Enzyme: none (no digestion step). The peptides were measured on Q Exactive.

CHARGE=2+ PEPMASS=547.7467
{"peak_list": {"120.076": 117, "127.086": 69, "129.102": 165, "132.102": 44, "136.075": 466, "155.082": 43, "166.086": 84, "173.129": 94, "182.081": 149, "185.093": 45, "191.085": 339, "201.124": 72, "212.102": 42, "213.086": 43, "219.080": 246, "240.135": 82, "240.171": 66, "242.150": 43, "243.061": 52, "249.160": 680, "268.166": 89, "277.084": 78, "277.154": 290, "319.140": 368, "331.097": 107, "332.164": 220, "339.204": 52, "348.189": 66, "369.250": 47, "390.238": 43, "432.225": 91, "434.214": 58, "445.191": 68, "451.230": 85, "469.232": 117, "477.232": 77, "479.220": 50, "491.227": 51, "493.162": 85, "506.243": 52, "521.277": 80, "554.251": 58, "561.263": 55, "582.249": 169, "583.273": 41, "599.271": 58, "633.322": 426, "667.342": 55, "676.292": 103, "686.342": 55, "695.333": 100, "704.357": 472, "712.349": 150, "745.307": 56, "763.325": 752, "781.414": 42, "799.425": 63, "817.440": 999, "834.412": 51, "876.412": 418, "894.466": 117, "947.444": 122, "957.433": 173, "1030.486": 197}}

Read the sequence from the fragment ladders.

The precursor has m/z 547.7467 and charge 2+, which gives a neutral mass of 1093.479 Da.

y-ion ladder, read starting at the C-terminus, from H2O plus a proton (19.018):
y1 182.081: +163.063 = Y
y2 319.140: +137.059 = H
y3 432.225: +113.085 = L/I
y4 561.263: +129.038 = E
y5 676.292: +115.029 = D
y6 763.325: +87.033 = S
y7 876.412: +113.087 = L/I
y8 947.444: +71.032 = A
Difference between MH+ and the last y ion: 147.04 = M(+15.99)

Here is the b series, read from the N-terminus and starting from a proton (1.007):
b2 219.080: +218.073 = a gap, perhaps A + M(+15.99), or M + S
b3 332.164: +113.084 = L/I

So the match is M[Oxidation]AISDELHY, and its mass works out to 1093.475 Da. The mass differences alone cannot distinguish L from I.

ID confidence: 0.99
Matched peaks:
- 182.081: y1
- 319.140: y2
- 432.225: y3
- 561.263: y4
- 676.292: y5
- 763.325: y6
- 876.412: y7
- 947.444: y8
- 219.080: b2
- 332.164: b3
- 745.307: y6-H2O
- 155.082: b2-CH4SO
- 268.166: b3-CH4SO
- 712.349: b7-CH4SO
- 191.085: a2
- 445.191: int(ISDE)
- 136.075: Y immonium